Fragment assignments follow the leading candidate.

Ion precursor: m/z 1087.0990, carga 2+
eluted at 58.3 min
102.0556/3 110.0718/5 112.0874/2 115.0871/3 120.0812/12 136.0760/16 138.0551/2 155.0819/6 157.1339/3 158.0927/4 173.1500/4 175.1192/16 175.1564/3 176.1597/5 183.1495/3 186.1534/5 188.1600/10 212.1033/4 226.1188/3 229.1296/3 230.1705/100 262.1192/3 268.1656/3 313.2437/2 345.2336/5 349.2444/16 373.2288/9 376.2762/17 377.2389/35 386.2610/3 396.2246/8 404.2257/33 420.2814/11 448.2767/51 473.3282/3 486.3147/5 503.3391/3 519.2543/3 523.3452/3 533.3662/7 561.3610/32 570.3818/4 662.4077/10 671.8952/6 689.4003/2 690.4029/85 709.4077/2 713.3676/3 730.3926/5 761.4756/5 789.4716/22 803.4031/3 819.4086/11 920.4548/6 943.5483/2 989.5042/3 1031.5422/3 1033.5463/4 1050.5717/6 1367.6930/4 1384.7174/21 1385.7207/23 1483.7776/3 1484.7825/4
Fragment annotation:
175.1192 → y1 +R
404.2257 → y4 +ASA
519.2543 → y5 +D
803.4031 → y8 +VAN
989.5042 → y10 +SV
1384.7174 → y14
1483.7776 → y15 +V
377.2389 → b1 +(+229.16)-F
448.2767 → b2 +A
561.3610 → b3 +L
690.4029 → b4 +E
789.4716 → b5 +V
943.5483 → b7 +PG
158.0927 → y1-NH3
229.1296 → y2-NH3
1367.6930 → y14-NH3
349.2444 → a1
420.2814 → a2
533.3662 → a3
662.4077 → a4
761.4756 → a5
155.0819 → int. PG
268.1656 → int. PGL
396.2246 → int. PGLQ
102.0556 → immonium E
112.0874 → immonium R-NH3
120.0812 → immonium F
230.1705 → intact tag
1385.7207 → y14 isotope
1484.7825 → y15 isotope
Assignment: (+229.16)-FALEVPGLQSVVANDASAR (almost certain, 99%)
Modifications: a TMT 6/10/11-plex tag on the N-terminus | Chemical formula: C93[13C]4H158N25[15N]O30 | Calculated monoisotopic mass: 2172.1742 Da | Precursor mass error: +4.3 ppm | Source protein: tRNA (guanine(26)-N(2))-dimethyltransferase (Trmt1, Q3TX08) | Observed mass: 2172.183 Da | Residues whose order the peaks leave open: P6-G7, L8-Q9, S10-V11, V12-N14, A16-A18

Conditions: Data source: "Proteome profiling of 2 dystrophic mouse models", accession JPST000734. Sample: Mus musculus. The sample: strain: C57BL/6 background; material: tibialis anterior muscle; health: mixed: healthy and Duchenne muscular dystrophy models; multiplexed genotypes: wild type, mdx, mdx52 (3 mice each); fraction: IEF fraction 33. The proteins underwent trypsin digestion. Spectra from Q Exactive, fragmentation method HCD.